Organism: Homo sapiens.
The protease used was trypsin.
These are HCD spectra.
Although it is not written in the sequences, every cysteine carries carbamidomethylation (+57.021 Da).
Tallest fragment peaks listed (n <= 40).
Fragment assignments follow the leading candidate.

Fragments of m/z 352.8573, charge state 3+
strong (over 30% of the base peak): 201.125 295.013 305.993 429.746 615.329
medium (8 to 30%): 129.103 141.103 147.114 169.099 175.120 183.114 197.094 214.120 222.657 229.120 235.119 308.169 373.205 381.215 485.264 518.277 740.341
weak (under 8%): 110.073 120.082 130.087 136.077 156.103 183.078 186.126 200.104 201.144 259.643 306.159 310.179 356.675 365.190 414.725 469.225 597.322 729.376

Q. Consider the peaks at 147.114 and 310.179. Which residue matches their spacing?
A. Spacing 163.065 -> tyrosine (Y), residue mass 163.063.

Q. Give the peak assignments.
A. immonium H 110.073, y1-H2O 129.103, y1-NH3 130.087, immonium Y 136.077, y1 147.114, internal VN-CO 186.126, a2 201.125, internal VN 214.120, b2 229.120, internal PH 235.119, y4^2 259.643, internal PHA 306.159, y5^2 308.169, y2 310.179, y6-NH3^2 356.675, y6^2 365.190, y3 381.215, y7^2 414.725, internal PHAY 469.225, y4 518.277, y5 615.329, y6 729.376

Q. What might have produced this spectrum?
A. DIVNPHAYK
Probability: 99%